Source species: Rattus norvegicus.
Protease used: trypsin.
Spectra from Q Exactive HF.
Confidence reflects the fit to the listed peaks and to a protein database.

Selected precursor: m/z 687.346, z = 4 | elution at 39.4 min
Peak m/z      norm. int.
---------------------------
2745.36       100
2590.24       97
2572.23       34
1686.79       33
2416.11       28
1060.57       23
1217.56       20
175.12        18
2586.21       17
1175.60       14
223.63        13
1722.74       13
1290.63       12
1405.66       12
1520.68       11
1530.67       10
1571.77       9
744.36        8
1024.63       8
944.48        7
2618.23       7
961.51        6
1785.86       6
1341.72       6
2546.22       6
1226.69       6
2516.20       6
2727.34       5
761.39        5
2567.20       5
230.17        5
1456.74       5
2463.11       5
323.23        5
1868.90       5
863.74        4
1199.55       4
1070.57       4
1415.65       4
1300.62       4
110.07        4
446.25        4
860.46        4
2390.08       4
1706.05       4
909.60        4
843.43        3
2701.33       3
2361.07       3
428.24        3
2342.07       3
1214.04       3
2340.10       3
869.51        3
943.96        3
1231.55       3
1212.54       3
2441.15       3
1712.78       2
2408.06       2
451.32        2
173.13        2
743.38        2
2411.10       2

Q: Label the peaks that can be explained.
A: 1686.79 [b10], 1060.57 [y9], 175.12 [y1], 1175.60 [y10], 223.63 [y3++], 1722.74 [y15], 1290.63 [y11], 1405.66 [y12], 1520.68 [y13], 1571.77 [b9], 744.36 [y6-NH3], 1024.63 [b4], 944.48 [y8-NH3], 961.51 [y8], 1785.86 [b11], 1341.72 [b7], 1226.69 [b6], 761.39 [y6], 1456.74 [b8], 1868.90 [b12-H2O], 446.25 [y3], 860.46 [y7], 909.60 [b3], 843.43 [y7-NH3], 428.24 [y3-H2O], 943.96 [b12++], 743.38 [y6-H2O]

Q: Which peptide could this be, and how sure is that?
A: [TMTpro]-TAK[TMTpro]DSDDDDDVTVTVDRDR (99%)

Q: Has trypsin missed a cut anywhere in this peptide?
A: 2 found, after K3 and R17.

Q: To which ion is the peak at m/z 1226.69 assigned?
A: Identity of m/z 1226.69: b6 - the first 6 residues (TAKDSD), charge 1+.